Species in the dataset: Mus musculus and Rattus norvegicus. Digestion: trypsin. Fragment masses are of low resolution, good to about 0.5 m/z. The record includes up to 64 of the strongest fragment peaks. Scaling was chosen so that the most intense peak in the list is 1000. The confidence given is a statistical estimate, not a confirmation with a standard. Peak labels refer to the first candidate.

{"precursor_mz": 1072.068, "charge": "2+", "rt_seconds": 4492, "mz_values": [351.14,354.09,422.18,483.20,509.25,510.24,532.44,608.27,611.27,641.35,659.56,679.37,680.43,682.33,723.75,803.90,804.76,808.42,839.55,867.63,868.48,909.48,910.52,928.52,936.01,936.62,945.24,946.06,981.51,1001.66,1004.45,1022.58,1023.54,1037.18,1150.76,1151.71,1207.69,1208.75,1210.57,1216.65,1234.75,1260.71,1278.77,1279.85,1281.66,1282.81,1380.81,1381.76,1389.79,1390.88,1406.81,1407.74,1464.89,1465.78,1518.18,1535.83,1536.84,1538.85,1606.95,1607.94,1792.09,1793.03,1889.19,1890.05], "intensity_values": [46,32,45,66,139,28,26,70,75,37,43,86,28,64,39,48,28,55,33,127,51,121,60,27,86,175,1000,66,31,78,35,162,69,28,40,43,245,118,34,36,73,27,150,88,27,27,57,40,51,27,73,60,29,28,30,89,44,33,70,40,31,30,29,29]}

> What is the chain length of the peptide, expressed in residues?
Residue count: 22.

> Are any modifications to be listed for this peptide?
Yes, report formylation on the N-terminus.

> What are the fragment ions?
351.14 y_3
422.18 y_4
509.25 y_5
510.24 y_5 M+1
679.37 y_7
680.43 y_7 M+1
803.90 y_16²⁺
808.42 y_8
839.55 y_17²⁺
909.48 y_9
910.52 y_9 M+1
936.01 y_20-H2O²⁺
936.62 b_10
945.24 y_20²⁺
1001.66 y_21²⁺
1022.58 y_10
1023.54 y_10 M+1
1150.76 y_11
1207.69 y_12
1208.75 y_12 M+1
1216.65 b_13-H2O
1234.75 b_13
1260.71 y_13-H2O
1278.77 y_13
1279.85 y_13 M+1
1389.79 y_14-NH3
1390.88 y_14-NH3 M+1
1406.81 y_14
1407.74 y_14 M+1
1464.89 b_15
1465.78 b_15 M+1
1535.83 y_15 or b_16
1792.09 y_19

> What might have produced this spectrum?
1. (+27.99)-ILPGGAAEQAGKLTEAVSAFGK (prob. 85%)
2. other (prob. 15%)